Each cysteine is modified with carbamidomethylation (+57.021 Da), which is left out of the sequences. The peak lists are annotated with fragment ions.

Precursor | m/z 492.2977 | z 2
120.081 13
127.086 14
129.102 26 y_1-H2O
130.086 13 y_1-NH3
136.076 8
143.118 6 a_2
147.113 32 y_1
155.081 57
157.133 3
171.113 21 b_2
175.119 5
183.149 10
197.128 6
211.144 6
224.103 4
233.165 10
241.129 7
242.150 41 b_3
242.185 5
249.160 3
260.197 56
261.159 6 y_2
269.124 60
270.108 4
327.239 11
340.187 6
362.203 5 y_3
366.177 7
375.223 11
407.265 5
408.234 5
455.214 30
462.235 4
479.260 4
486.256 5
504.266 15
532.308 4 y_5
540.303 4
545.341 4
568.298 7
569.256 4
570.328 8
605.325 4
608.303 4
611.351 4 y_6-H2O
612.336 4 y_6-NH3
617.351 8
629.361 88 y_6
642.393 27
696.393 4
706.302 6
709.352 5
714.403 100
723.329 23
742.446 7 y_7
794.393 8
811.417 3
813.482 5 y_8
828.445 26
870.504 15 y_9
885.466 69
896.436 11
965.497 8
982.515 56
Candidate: LGALPGLTNK (prob. 99%)
Explained intensity: 27% | Bond coverage: 8 of 9

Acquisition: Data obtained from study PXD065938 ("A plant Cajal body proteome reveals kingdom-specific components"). Origin (species): Nicotiana benthamiana. Sample details: material: leaf nuclear fractions and isolated Cajal bodies; extract: fluorescence-activated sorted nuclei and particles, crosslink reversed; method: label-free, Orbitrap Exploris 480, top20 HCD; pooled peak list. Cleavage enzyme: trypsin. These are deconvoluted peaks, so an ion of higher charge, the precursor included, can appear at its 1+ m/z.